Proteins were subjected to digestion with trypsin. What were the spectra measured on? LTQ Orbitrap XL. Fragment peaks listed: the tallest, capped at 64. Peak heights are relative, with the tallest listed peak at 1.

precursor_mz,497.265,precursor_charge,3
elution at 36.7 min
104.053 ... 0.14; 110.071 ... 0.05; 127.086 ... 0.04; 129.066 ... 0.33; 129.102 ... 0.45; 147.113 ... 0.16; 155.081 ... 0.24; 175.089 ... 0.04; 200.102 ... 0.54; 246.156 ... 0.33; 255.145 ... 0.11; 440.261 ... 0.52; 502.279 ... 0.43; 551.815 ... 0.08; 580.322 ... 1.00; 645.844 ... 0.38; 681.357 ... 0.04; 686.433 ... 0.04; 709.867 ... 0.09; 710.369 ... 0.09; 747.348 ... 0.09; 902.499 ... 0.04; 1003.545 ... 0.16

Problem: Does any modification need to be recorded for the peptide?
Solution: No, none to report.

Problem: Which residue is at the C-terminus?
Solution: Lysine, i.e. K.

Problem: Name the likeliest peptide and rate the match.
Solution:
#1 AGAMGVTTDGRPTKK (confidence 99%)

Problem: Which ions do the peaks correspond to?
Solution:
* 580.322 = y11(2+)
* 200.102 = b3
* 129.102 = y1-H2O
* 502.279 = y9(2+)
* 645.844 = y12(2+)
* 129.066 = b2
* 1003.545 = y9
* 147.113 = y1
* 104.053 = imm(M)
* 710.369 = y14(2+)+i
* 709.867 = y14(2+)
* 551.815 = y10(2+)
* 902.499 = y8
* 686.433 = y6
* 681.357 = y13(2+)

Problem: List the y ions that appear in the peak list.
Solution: y1, y6, y8, y9, y10, y11, y12, y13 and y14.

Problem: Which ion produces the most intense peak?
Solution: mz=580.322; ion=y11(2+); description=the last 11 residues (GVTTDGRPTKK), charge 2+

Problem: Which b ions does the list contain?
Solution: b2 and b3.